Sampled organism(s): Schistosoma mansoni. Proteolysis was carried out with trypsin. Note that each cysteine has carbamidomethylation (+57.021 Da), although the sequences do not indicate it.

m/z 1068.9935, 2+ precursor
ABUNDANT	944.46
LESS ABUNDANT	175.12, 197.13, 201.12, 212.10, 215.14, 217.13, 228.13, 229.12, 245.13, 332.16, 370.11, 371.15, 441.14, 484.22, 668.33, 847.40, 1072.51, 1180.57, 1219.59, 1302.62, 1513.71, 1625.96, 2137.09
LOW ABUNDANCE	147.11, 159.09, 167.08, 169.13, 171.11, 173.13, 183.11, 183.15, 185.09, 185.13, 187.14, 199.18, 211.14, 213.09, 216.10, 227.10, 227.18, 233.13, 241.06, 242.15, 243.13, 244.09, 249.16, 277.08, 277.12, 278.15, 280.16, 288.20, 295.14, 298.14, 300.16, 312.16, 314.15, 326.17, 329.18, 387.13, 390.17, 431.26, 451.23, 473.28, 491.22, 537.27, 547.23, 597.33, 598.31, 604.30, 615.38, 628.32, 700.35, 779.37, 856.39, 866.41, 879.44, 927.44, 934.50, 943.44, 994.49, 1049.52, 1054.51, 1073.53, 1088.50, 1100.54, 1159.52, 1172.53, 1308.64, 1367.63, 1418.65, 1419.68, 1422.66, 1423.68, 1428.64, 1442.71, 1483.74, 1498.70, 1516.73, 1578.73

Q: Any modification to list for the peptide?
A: Yes, modified as follows: oxidation on M8.

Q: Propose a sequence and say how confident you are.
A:
* DIPFSPNM(+15.99)FQPFYNFTR (confident, 99%)

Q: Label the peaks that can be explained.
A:
  175.12 y1
  201.12 a2
  229.12 b2
  314.15 int(PFS-H2O)
  326.17 b3
  332.16 int(PFS)
  537.27 y4
  700.35 y5
  847.40 y6
  927.44 y7-NH3
  944.46 y7
  1054.51 y8-H2O
  1072.51 y8
  1219.59 y9
  1302.62 y10-CH4SO
  1513.71 y12-CH4SO

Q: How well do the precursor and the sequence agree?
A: Against the calculated m/z of 1068.9960, the error is -2.4 ppm.